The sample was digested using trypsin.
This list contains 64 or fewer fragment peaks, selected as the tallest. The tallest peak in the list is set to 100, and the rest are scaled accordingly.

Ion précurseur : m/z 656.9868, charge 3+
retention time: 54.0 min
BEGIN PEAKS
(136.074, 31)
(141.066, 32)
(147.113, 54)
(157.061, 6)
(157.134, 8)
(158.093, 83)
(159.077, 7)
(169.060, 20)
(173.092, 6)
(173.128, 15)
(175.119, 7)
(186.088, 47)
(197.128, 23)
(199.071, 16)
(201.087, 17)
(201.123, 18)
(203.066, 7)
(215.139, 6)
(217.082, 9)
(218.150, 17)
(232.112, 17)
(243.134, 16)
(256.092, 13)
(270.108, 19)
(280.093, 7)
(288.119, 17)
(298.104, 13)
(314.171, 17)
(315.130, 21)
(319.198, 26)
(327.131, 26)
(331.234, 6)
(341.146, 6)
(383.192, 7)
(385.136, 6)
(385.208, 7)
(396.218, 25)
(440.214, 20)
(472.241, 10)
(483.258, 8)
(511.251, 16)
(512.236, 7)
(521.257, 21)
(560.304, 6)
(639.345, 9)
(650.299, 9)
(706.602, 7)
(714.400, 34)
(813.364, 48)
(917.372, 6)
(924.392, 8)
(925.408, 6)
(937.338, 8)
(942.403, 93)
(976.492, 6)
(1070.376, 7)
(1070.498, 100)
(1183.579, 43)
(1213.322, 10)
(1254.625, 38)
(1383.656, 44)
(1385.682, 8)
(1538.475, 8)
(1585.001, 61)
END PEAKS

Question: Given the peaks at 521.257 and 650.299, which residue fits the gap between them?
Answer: gap=129.042; residue=glutamate (E); residue mass=129.043

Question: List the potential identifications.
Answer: NAESAIEALKEYESDTAK (almost certain, 99%)

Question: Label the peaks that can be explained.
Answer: y1+ at 147.113, y2+ at 218.150, y3+ at 319.198, y5+ at 521.257, y6+ at 650.299, y7+ at 813.364, y8+ at 942.403, y9+ at 1070.498, y10+ at 1183.579, y11+ at 1254.625, y12+ at 1383.656, b2+ at 186.088, b3+ at 315.130, y2-NH3+ at 201.123, y8-H2O+ at 924.392, b2-NH3+ at 169.060, b3-NH3+ at 298.104, b4-NH3+ at 385.136, a2+ at 158.093, internal-SA-H2O at 141.066, internal-SA at 159.077, internal-TA at 173.092, internal-ES-H2O at 199.071, internal-AE at 201.087, internal-SD at 203.066, internal-IE-CO at 215.139, internal-ES at 217.082, internal-IE at 243.134, internal-AES-H2O at 270.108, internal-AES at 288.119, internal-AIE at 314.171, internal-AIEA at 385.208, imm. Y at 136.074

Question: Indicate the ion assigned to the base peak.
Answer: Identity of m/z 1070.498: y9+ - the last 9 residues (KEYESDTAK), charge 1+.